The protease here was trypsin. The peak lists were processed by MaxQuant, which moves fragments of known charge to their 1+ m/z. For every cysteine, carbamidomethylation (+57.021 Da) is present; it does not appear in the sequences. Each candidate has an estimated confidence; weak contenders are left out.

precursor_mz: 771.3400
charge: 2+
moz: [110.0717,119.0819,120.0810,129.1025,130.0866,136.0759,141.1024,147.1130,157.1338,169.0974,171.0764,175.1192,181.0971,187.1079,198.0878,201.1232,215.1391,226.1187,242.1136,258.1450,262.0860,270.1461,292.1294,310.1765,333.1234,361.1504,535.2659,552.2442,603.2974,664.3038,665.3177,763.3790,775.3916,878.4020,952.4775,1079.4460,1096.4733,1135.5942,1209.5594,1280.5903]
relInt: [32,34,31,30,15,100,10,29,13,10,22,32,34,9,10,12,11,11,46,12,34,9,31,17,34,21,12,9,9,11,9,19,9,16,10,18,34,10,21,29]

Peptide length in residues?
Number of residues: 12.

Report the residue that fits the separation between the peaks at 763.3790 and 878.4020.
gap=115.0230; residue=aspartate (D); residue mass=115.0269

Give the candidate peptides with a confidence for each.
TCAIW(diox)DVETMQR 90%

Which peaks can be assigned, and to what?
b2 262.0860, b3 333.1234, y8 1096.4733, y1 175.1192, y10 1280.5903, y9 1209.5594, y6 763.3790, y8-NH3 1079.4460, y7 878.4020, y4 535.2659, y5 664.3038

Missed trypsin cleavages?
No.

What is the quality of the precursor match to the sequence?
With a calculated m/z of 771.3398, the error comes to +0.3 ppm.